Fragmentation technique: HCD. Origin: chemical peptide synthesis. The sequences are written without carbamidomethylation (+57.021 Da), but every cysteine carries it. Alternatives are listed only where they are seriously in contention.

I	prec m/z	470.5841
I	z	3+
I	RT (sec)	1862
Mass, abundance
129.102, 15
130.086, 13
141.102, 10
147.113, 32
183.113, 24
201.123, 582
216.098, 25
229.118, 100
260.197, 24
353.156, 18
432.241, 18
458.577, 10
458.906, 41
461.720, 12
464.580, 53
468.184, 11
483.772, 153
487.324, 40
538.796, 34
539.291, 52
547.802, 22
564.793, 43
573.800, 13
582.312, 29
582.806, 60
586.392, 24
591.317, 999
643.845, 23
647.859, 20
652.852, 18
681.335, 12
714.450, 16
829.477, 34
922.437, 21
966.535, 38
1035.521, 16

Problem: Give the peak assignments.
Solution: 147.11 [y1] | 260.20 [y2] | 487.32 [y4] | 586.39 [y5] | 714.45 [y6] | 829.48 [y7] | 966.54 [y8] | 483.77 [y8++] | 547.80 [y9++] | 591.32 [y10++] | 647.86 [y11++] | 432.24 [y11+++] | 229.12 [b2] | 129.10 [y1-H2O] | 130.09 [y1-NH3] | 538.80 [y9-H2O++] | 539.29 [y9-NH3++] | 582.31 [y10-H2O++] | 582.81 [y10-NH3++] | 201.12 [a2] | 464.58 [parent-H2O+++] | 216.10 [SQ internal] | 353.16 [SQH internal] | 468.18 [SQHD internal]

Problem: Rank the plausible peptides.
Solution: DLSQHDQVNLLK
Certainty: 0.99
Also possible: none in contention